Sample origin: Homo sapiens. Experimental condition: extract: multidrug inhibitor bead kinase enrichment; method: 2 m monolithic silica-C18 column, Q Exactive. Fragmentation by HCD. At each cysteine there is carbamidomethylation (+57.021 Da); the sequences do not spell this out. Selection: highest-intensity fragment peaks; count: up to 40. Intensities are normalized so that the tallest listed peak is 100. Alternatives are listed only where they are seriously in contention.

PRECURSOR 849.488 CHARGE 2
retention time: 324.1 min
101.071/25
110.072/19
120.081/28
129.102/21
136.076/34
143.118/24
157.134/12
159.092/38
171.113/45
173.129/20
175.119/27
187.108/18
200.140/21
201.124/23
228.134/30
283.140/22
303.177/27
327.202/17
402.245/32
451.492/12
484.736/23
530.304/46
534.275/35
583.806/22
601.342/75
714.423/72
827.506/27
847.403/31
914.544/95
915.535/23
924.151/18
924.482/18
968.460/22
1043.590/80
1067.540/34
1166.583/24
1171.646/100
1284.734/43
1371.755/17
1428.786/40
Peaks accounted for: 175.12 [y1], 303.18 [y2], 402.25 [y3], 530.30 [y4], 601.34 [y5], 714.42 [y6], 827.51 [y7], 914.54 [y8], 1043.59 [y9], 1171.65 [y10], 1284.73 [y11], 1371.76 [y12], 1428.79 [y13], 171.11 [b2], 327.20 [b4], 143.12 [a2], 173.13 [int. SL-CO], 200.14 [int. QV-CO], 201.12 [int. SL], 228.13 [int. QV], 101.07 [immonium Q]
Candidate peptides: {"VAVGSLQESILAQVQR": "secure"}
PTMs: none | Monoisotopic mass: 1696.9472 Da | Matched intensity: 66% | From protein: Enhancer of mRNA-decapping protein 4 (EDC4, Q6P2E9) | Order not fixed by the main ion series: V1-A2